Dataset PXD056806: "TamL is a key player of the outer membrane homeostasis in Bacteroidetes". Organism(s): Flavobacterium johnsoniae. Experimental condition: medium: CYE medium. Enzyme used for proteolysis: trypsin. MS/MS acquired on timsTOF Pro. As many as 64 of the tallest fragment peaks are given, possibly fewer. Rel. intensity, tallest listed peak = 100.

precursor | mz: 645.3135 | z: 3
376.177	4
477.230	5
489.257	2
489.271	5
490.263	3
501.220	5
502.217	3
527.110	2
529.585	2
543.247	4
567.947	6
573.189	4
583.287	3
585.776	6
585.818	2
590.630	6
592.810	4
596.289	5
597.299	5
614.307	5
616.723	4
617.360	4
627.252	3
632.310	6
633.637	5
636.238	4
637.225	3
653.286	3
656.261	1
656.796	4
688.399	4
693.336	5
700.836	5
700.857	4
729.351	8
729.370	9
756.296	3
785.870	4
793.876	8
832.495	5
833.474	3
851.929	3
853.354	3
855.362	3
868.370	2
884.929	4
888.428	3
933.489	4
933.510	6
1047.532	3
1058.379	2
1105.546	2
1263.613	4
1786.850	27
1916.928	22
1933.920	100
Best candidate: FSIEGHTDNTGSAKINDK (confidence 99%)
PTMs: none
Calculated monoisotopic mass: 1932.9177 Da
Error: +0.5 ppm
Bonds covered: 11 of 17
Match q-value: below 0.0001
Species: Flavobacterium johnsoniae
Neutral mass: 1932.919 Da
Order not shown by the fragments: S2-I3, T7-D8, T10-S12, N16-K18
Annotated peaks: 376.177 y3 | 477.230 b4 | 489.271 y4 | 501.220 b9^2+ | 529.585 y15^3+ | 596.289 y17^3+ | 617.360 y5 | 632.310 y12^2+ | 688.399 y6 | 700.836 y13^2+ | 729.351 y14^2+ | 793.876 y15^2+ | 884.929 y17-H2O^2+ | 933.510 y9 | 1047.532 y10 | 1263.613 y12 | 1786.850 y17 | 1933.920 parent